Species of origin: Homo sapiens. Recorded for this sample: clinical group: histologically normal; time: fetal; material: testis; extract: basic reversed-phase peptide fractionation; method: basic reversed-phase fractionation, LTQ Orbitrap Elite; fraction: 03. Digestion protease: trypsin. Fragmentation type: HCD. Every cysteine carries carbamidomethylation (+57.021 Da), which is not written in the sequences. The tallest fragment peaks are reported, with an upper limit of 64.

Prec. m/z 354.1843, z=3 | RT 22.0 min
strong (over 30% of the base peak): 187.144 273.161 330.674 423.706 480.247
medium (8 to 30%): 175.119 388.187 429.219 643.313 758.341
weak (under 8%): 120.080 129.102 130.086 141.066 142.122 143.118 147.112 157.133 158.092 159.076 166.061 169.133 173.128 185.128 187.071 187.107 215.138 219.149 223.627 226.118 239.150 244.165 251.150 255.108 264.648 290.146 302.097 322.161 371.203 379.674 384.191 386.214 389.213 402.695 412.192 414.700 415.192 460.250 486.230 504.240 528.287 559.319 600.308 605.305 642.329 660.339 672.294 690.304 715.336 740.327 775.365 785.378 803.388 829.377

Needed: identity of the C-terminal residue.
Arginine, symbol R.

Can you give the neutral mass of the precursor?
1059.531 Da, which is the difference m/z − 1.00728 multiplied by 3.

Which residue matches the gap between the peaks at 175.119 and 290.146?
The interval measures 115.027 and matches aspartate (D), residue mass 115.027.

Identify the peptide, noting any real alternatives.
  TLADDVRDR (prob. 0.99)

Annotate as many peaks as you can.
  157.133 LA-CO internal
  158.092 y1-NH3
  159.076 AD-CO internal
  175.119 y1
  185.128 LA internal
  187.071 AD internal
  187.144 a2
  215.138 b2
  223.627 y3++
  264.648 y4-NH3++
  273.161 y4++
  290.146 y2
  302.097 ADD internal
  322.161 y5-NH3++
  330.674 y5++
  371.203 DVR internal
  379.674 y6-NH3++
  388.187 y6++
  414.700 y7-H2O++
  415.192 y7-NH3++
  423.706 y7++
  429.219 y3-NH3
  480.247 y8++
  486.230 DDVR internal
  528.287 y4-NH3
  642.329 y5-H2O
  643.313 y5-NH3
  660.339 y5
  758.341 y6-NH3
  775.365 y6
  829.377 y7-NH3

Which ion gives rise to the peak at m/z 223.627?
m/z 223.627 = y3++; the last 3 residues (RDR), charge 2+.

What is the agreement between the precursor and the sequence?
theoretical_mz=354.1842; error=+0.2 ppm.